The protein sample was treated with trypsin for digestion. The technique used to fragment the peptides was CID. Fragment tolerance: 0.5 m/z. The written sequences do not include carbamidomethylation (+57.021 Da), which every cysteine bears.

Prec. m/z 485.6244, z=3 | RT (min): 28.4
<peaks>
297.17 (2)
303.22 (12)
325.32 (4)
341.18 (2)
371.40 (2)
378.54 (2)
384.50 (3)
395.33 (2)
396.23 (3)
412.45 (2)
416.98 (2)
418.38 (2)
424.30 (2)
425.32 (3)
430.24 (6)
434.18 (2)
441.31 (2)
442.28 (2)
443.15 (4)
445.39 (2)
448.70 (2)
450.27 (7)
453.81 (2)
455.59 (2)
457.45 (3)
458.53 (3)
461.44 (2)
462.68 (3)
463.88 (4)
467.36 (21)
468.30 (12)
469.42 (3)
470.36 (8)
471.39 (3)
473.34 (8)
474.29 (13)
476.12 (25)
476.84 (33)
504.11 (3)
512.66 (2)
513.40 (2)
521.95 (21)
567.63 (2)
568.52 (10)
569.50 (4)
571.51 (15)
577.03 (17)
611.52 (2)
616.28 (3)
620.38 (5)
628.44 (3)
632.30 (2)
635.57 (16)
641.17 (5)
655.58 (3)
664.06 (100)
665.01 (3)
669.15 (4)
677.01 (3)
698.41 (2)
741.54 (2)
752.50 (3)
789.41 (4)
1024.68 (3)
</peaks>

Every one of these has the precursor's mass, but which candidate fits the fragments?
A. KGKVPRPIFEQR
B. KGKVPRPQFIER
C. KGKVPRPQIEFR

A
Ion matches (b and y): 11 for A, 9 for B and 9 for C.

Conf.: 0.99
Interpreted peaks:
664.06 → y11(2+)
521.95 → y8(2+)
577.03 → b10(2+)
635.57 → y10(2+)
571.51 → y9(2+)
303.22 → y2
473.34 → y7(2+)
789.41 → y6